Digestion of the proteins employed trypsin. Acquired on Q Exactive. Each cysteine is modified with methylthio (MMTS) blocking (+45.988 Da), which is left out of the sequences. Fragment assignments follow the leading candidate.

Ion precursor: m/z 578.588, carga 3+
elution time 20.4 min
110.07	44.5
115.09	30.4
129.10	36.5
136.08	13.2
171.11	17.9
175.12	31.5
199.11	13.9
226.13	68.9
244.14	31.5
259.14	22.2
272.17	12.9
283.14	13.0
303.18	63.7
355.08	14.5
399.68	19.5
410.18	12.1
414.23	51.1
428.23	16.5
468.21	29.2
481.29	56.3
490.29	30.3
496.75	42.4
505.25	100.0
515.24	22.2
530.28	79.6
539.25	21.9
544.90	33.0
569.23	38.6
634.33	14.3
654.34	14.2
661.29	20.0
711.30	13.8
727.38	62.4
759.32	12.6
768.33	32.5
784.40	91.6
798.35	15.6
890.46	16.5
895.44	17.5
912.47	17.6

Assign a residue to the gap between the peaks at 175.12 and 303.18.
It works out to 128.06, which fits glutamine (Q) (residue mass 128.06).

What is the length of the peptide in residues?
Length: 14 residues.

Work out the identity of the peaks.
175.12  y1
303.18  y2
661.29  y5
798.35  y6
399.68  y6++
468.21  y7++
711.30  y11++
768.33  y12++
544.90  y13+++
199.11  b2
759.32  y12-H2O++
171.11  a2
110.07  imm. H

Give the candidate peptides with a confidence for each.
TPNEEIDHHNEDQR
Conf.: 99%
Alternatives: nothing close